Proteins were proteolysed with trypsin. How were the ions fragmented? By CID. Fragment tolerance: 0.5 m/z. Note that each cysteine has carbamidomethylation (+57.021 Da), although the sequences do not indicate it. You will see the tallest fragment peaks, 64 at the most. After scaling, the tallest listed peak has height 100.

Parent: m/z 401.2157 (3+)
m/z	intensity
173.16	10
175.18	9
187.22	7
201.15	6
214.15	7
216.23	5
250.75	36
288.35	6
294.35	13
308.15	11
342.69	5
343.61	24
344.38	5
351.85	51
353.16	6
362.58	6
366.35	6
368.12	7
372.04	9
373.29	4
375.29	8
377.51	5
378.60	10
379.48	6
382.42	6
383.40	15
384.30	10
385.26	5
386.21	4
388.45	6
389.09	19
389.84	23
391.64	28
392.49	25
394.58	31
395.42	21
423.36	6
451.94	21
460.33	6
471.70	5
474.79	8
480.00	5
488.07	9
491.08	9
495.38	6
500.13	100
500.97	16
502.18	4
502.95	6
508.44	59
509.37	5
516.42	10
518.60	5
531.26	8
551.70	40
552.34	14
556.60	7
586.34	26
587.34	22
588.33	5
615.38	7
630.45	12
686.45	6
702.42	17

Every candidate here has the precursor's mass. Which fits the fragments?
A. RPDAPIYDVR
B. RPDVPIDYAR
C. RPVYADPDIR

Option: C; peptide: RPVYADPDIR. The matched b and y ions number 4 for A, 3 for B and 15 for C.

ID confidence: almost certain
What each peak is:
y1 175.18
y4²⁺ 250.75
y2 288.35
b5²⁺ 294.35
y5²⁺ 308.15
y6²⁺ 343.61
b6²⁺ 351.85
b3 353.16
y8²⁺ 474.79
y4 500.13
y4 iso1 500.97
b4 516.42
y5 615.38
y6 686.45
b6 702.42